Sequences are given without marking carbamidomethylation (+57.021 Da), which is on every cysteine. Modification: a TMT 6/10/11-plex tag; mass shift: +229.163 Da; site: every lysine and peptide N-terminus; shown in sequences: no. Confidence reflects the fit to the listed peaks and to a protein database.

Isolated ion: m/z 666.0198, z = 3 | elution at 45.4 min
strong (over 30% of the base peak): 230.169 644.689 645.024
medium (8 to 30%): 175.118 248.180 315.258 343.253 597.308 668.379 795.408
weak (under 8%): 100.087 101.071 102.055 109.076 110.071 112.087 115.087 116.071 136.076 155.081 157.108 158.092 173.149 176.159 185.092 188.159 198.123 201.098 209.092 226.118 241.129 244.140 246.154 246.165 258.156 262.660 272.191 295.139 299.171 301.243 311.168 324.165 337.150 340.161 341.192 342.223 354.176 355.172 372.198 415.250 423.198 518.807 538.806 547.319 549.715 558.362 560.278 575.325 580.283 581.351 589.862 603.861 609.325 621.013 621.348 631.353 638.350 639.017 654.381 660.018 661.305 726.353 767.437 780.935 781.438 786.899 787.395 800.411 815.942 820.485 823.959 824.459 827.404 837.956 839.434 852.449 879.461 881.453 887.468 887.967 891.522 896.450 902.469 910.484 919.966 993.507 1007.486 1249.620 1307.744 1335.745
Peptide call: LPSRPGAQGIEPQNM[Oxidation]R
Estimated confidence: 0.99
Molecular formula: C81[13C]4H143N26[15N]O26S
Calculated mass: 1995.0523 Da
Precursor error: -7.4 ppm
Intensity explained: 69%
Cleavages seen: 10 of 15
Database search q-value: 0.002
Protein's organism: Mus musculus
What each peak is: 101.071 immonium Q, 102.055 immonium E, 112.087 immonium R-NH3, 157.108 y1-H2O, 158.092 y1-NH3, 175.118 y1, 230.169 whole tag, 258.156 y2-CH4SO, 315.258 a1, 342.223 b4^2, 343.253 b1, 372.198 y3-CH4SO, 518.807 b8^2, 538.806 b9-NH3^2, 547.319 b9^2, 580.283 y10^2, 597.308 y5-CH4SO, 603.861 b10^2, 644.689 p-CH4SO^3, 645.024 p-CH4SO^3 13C, 660.018 p-H2O^3, 661.305 y5, 668.379 b11^2, 726.353 y13-H2O^2, 780.935 b13^2, 781.438 b13^2 13C, 795.408 y15-CH4SO^2, 820.485 b6-NH3, 827.404 y15^2, 837.956 b14^2, 839.434 y7-CH4SO, 891.522 b7-NH3, 896.450 y8-CH4SO, 902.469 b15-H2O^2, 1249.620 y12-CH4SO, 1335.745 b11

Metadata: Organism(s): Mus musculus. Recorded for this sample: material: CD4+ T cell blasts; extract: streptavidin affinity purification; mixed: p110δ-AviTag vs control pull-down, unstimulated vs TCR-stimulated. Peptides were produced with trypsin as the protease. Peptides were fragmented with HCD and the spectra were recorded on Q Exactive Plus.